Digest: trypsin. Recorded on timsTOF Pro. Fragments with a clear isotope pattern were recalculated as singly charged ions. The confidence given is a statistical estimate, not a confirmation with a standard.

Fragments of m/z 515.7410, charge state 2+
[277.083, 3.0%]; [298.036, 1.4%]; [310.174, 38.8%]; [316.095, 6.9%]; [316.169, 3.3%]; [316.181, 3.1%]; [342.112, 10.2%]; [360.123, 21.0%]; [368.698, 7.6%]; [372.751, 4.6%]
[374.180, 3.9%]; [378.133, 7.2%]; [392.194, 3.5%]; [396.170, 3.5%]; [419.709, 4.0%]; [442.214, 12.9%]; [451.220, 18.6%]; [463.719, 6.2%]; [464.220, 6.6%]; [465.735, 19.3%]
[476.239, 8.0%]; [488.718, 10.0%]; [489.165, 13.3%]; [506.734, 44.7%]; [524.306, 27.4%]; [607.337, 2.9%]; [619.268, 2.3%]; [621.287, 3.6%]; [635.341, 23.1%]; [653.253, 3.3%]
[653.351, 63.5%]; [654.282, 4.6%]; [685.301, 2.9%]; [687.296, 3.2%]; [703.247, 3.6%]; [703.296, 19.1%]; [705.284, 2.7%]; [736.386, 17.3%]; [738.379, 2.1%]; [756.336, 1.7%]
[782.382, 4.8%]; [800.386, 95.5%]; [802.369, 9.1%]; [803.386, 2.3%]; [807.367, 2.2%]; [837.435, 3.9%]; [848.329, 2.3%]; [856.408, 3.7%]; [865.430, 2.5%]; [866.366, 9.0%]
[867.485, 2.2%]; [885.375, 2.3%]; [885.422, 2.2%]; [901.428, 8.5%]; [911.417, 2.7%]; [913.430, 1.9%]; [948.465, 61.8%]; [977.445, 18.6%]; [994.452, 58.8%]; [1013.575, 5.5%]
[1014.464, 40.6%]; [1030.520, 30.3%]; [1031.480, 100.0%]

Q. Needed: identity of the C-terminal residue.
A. Lysine, K.

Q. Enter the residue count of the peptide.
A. Peptide length = 7 residues.

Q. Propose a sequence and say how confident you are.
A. ETM(ox)EK(hib)YK - strong, 90%

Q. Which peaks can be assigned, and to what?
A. 310.17 = y_2; 524.31 = y_3; 653.35 = y_4; 800.39 = y_5; 901.43 = y_6; 451.22 = y_6 2+; 378.13 = b_3; 635.34 = y_4-H2O; 736.39 = y_5-CH4SO; 782.38 = y_5-H2O; 837.44 = y_6-CH4SO; 442.21 = y_6-H2O 2+; 360.12 = b_3-H2O; 489.17 = b_4-H2O; 703.30 = b_5-H2O; 866.37 = b_6-H2O; 506.73 = p-H2O 2+; 277.08 = int. M(ox)E; 654.28 = int. M(ox)EK(hib)Y

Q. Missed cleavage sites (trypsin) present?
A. None present.